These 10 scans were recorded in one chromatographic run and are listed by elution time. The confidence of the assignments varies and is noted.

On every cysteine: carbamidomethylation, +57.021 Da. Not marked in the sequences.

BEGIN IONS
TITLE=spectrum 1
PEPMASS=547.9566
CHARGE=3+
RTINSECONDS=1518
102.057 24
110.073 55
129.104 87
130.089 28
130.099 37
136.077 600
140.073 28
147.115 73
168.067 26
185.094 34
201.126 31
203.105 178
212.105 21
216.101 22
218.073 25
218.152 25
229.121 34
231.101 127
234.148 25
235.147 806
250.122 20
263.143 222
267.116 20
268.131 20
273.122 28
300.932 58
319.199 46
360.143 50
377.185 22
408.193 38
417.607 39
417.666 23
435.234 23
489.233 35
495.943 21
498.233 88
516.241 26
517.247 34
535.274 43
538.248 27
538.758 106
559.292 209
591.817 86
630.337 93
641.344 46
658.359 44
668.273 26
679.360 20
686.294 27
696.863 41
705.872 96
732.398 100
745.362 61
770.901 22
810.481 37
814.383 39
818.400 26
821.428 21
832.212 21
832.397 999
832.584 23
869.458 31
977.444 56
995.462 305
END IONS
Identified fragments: nothing assigned
Hits: unassigned

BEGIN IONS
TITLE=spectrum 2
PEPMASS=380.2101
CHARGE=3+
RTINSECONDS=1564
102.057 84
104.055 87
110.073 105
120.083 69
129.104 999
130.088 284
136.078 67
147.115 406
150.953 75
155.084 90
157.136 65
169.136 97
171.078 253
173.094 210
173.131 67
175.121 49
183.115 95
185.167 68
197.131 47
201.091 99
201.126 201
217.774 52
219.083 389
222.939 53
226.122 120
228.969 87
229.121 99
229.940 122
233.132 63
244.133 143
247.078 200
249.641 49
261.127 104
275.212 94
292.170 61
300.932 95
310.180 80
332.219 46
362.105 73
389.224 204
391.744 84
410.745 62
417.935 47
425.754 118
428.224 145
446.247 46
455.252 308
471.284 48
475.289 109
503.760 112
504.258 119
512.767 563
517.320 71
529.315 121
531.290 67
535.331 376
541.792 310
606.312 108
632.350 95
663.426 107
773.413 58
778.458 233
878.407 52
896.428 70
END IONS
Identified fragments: nothing assigned
Hits: unassigned

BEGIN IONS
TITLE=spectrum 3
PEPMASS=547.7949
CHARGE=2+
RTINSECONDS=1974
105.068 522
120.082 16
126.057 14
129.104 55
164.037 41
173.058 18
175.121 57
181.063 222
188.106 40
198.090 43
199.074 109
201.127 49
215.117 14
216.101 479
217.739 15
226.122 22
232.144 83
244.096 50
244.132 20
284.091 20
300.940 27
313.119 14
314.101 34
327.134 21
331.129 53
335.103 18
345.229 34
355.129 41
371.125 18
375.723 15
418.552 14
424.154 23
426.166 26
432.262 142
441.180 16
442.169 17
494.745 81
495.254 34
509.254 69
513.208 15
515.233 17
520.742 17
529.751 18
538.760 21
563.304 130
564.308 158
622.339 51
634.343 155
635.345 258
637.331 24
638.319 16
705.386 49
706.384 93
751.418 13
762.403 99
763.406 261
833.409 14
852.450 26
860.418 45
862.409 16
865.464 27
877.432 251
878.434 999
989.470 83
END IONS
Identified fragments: nothing assigned
Hits: no reliable match

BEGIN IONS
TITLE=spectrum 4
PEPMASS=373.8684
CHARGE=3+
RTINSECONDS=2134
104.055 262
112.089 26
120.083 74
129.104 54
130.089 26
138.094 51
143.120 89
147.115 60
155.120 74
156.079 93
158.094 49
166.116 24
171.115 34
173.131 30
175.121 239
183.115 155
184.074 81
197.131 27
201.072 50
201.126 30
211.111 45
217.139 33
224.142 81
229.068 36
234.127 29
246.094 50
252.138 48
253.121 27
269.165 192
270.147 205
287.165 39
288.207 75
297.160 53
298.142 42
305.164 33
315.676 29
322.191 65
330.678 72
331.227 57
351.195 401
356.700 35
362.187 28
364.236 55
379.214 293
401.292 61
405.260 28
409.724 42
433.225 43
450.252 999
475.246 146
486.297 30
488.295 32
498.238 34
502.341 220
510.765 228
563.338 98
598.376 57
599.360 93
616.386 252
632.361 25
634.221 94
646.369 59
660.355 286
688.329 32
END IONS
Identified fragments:
- 104.055: M immonium
- 175.121: y1
- 510.765: y8(2+)
- 475.246: y7(2+)
- 143.120: a2
- 331.227: y2
- 158.094: y1-NH3
- 409.724: y6(2+)
- 171.115: b2
- 688.329: y5-NH3
- 112.089: R-NH3 immonium
- 166.116: y2(2+)
Hits:
1) VAMIQMDRR: 80%
2) none of these: 20%

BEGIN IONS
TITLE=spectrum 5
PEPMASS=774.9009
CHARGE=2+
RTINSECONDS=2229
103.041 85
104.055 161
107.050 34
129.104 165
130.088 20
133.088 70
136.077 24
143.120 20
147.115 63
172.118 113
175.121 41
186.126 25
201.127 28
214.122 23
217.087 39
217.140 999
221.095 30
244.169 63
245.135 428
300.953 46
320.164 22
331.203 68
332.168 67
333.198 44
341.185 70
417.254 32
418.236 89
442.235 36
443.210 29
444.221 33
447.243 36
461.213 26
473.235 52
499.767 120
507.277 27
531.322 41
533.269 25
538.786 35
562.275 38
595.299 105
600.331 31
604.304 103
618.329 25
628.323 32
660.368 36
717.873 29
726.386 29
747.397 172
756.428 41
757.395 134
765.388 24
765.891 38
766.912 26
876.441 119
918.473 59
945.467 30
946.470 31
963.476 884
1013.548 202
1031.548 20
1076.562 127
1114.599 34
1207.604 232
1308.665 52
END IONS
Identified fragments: nothing assigned
Hits: no confident match

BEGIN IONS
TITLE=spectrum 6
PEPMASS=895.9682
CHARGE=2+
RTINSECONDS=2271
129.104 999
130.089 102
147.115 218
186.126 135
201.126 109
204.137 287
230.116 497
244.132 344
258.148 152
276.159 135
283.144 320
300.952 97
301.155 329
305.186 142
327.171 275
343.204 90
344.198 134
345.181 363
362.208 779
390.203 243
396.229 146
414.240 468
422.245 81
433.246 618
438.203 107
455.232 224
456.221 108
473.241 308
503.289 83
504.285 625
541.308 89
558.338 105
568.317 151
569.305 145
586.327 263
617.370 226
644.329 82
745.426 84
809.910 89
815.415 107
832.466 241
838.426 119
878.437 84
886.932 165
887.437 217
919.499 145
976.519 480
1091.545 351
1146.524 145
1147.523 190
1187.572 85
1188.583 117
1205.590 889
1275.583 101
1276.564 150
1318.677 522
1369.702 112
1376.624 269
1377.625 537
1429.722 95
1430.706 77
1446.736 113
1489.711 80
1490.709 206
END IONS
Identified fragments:
- 129.104: y1-H2O
- 345.181: b3
- 473.241: b4
- 327.171: b3-H2O
- 586.327: y9(2+)
- 455.232: b4-H2O
- 147.115: y1
- 258.148: y2-NH3
- 1369.702: b11
- 130.089: y1-NH3
- 422.245: y3
Hits:
1) DTKQFHQQVEKFQK: 50%
2) none of these: 50%
Likely co-fragmented peptide: DGKITESDYNYINEK [z=2] - y2 276.159, b3 301.155, y3 390.203, b4 414.240, y4 503.289, b6 644.329

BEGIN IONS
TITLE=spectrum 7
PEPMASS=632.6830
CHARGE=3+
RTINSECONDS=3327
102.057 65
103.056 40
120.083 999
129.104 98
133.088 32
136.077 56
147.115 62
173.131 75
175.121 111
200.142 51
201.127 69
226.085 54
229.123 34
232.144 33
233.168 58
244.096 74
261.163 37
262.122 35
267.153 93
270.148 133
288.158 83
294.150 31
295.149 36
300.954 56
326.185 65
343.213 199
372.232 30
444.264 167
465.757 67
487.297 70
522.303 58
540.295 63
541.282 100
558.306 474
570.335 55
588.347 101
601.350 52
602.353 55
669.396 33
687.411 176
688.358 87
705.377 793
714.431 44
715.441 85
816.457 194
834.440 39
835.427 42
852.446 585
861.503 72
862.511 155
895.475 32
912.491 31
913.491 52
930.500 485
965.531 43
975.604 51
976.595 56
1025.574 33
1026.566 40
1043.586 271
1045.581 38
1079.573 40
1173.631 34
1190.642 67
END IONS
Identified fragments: nothing assigned
Hits: no peptide assigned

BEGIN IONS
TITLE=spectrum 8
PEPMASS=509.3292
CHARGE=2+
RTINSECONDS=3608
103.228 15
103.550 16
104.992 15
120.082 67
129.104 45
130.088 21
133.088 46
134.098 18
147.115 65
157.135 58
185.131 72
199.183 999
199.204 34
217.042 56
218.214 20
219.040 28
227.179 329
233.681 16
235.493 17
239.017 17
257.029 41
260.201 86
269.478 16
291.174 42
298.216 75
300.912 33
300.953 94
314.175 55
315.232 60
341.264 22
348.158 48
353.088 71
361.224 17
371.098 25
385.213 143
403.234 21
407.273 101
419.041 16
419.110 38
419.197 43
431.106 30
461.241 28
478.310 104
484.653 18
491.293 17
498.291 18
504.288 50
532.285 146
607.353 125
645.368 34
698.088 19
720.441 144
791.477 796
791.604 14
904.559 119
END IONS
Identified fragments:
- 199.183: a2
- 791.477: y7
- 227.179: b2
- 720.441: y6
- 385.213: int(AIEA)
- 607.353: y5
- 904.559: y8
- 478.310: y4
- 407.273: y3
- 260.201: y2
- 298.216: b3
- 185.131: int(IA)
- 120.082: F immonium
- 147.115: y1
- 157.135: int(IA-CO)
- 314.175: int(AIE)
- 348.158: int(EAF)
- 129.104: y1-H2O
- 130.088: y1-NH3
Hits:
1) IIAIEAFLK: 99%
Formula: C50H84N10O12; Precursor error: +16.5 ppm

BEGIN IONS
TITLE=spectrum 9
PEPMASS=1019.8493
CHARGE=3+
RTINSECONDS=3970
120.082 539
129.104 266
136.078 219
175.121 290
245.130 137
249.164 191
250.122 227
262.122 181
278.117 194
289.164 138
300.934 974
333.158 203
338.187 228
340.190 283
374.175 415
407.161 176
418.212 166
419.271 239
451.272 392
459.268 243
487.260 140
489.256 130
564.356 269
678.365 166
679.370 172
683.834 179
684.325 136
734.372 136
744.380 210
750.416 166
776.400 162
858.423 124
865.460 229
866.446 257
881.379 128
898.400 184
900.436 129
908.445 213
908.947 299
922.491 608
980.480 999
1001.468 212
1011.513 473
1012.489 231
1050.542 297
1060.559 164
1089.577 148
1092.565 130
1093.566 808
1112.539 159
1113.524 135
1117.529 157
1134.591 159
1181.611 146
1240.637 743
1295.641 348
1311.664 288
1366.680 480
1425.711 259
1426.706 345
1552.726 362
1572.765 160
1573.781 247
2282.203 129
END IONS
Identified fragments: nothing assigned
Hits: none found

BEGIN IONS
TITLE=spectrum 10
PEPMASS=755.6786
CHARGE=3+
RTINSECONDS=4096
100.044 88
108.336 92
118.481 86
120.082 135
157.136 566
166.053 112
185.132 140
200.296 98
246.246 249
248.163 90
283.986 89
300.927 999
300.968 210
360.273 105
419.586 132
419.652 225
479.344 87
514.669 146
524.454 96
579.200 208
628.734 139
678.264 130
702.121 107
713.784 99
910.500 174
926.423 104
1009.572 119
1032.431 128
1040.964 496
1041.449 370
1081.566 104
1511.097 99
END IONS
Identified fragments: nothing assigned
Hits: unidentified

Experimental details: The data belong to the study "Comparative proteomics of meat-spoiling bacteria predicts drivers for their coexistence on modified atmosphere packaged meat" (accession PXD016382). Conditions of this sample: material: bacterial cells; medium: meat simulation medium; time: exponential growth phase. For digestion, trypsin was used. MS instrument: Q Exactive HF-X | fragmentation: HCD.